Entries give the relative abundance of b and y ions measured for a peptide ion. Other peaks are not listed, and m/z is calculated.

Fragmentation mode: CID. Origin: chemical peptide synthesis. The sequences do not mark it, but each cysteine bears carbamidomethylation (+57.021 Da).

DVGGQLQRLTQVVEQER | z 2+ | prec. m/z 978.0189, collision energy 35
304.162 1 (y2)
329.146 1 (b4)
427.728 1 (b8++)
432.220 5 (y3)
457.204 1 (b5)
484.270 1 (b9++)
551.299 1 (y9++)
561.263 2 (y4)
570.288 1 (b6)
598.823 1 (b11++)
629.349 1 (y10++)
648.357 1 (b12++)
660.331 2 (y5)
693.378 1 (y11++)
698.347 1 (b7)
749.920 1 (y12++)
759.400 3 (y6)
762.412 1 (b14++)
813.950 1 (y13++)
826.442 1 (b15++)
842.460 1 (y14++)
854.448 2 (b8)
870.971 3 (y15++)
887.458 2 (y7)
890.963 1 (b16++)
920.505 100 (y16++)
967.532 1 (b9)
988.506 3 (y8)
1068.580 1 (b10)
1101.590 5 (y9)
1196.638 2 (b11)
1257.691 1 (y10)
1295.707 3 (b12)
1394.775 3 (b13)
1498.834 1 (y12)
1523.818 5 (b14)
1651.876 1 (b15)
1683.914 1 (y14)
1780.919 3 (b16)

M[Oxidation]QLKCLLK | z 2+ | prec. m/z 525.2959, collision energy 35
147.113 1 (y1)
259.144 16 (b4++)
260.197 19 (y2)
267.159 1 (y4++)
276.101 36 (b2)
331.207 1 (y5++)
339.159 1 (b5++)
373.281 14 (y3)
389.185 47 (b3)
395.701 11 (b6++)
452.243 11 (b7++)
517.280 13 (b4)
533.312 39 (y4)
661.407 71 (y5)
677.311 12 (b5)
774.491 100 (y6)
790.395 48 (b6)
902.549 7 (y7)
903.479 100 (b7)

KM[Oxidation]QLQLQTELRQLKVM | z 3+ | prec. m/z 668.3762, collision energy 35
249.127 10 (y2)
259.144 1 (b4++)
276.138 2 (b2)
323.173 3 (b5++)
377.222 5 (y3)
379.715 2 (b6++)
404.196 1 (b3)
443.744 2 (b7++)
444.278 8 (y7++)
490.306 3 (y4)
494.268 2 (b8++)
517.280 5 (b4)
558.790 3 (b9++)
559.324 3 (y9++)
615.332 6 (b10++)
623.353 8 (y10++)
645.339 9 (b5)
679.895 3 (y11++)
693.382 5 (b11++)
743.924 7 (y12++)
757.411 12 (b12++)
758.423 8 (b6)
774.465 4 (y6)
800.466 13 (y13++)
813.953 74 (b13++)
864.495 22 (y14++)
878.001 100 (b14++)
886.482 5 (b7)
887.549 6 (y7)
927.535 12 (b15++)
938.013 59 (y15++)
987.529 1 (b8)
1016.592 2 (y8)
1116.572 3 (b9)
1117.640 5 (y9)
1229.656 1 (b10)
1245.698 1 (y10)
1358.782 1 (y11)
1385.757 1 (b11)
1486.841 1 (y12)
1626.900 1 (b13)

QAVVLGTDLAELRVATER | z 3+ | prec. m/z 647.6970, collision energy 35
200.103 1 (b2)
203.108 1 (y3++)
288.161 1 (y5++)
299.171 3 (b3)
366.212 1 (y6++)
398.240 1 (b4)
405.209 1 (y3)
422.754 5 (y7++)
476.246 1 (y4)
487.275 1 (y8++)
511.324 2 (b5)
522.793 1 (y9++)
568.345 1 (b6)
579.336 6 (y10++)
636.849 4 (y11++)
669.393 1 (b7)
687.373 7 (y12++)
715.884 100 (y13++)
731.416 1 (y6)
733.422 1 (b14++)
768.941 1 (b15++)
772.426 56 (y14++)
784.420 1 (b8)
819.465 1 (b16++)
821.960 32 (y15++)
844.500 1 (y7)
871.494 31 (y16++)
883.986 1 (b17++)
897.504 1 (b9)
907.013 2 (y17++)
968.541 1 (b10)
1210.668 1 (b12)

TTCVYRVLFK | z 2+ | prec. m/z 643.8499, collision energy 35
203.103 3 (b2)
294.181 29 (y2)
363.133 4 (b3)
391.187 4 (b6++)
407.265 9 (y3)
413.253 1 (y6++)
440.721 4 (b7++)
462.202 5 (b4)
497.263 5 (b8++)
506.334 12 (y4)
542.802 92 (y8++)
593.326 25 (y9++)
625.265 42 (b5)
662.435 14 (y5)
781.366 17 (b6)
825.498 45 (y6)
880.435 25 (b7)
924.567 25 (y7)
993.519 100 (b8)
1084.597 34 (y8)
1140.587 62 (b9)
1185.645 1 (y9)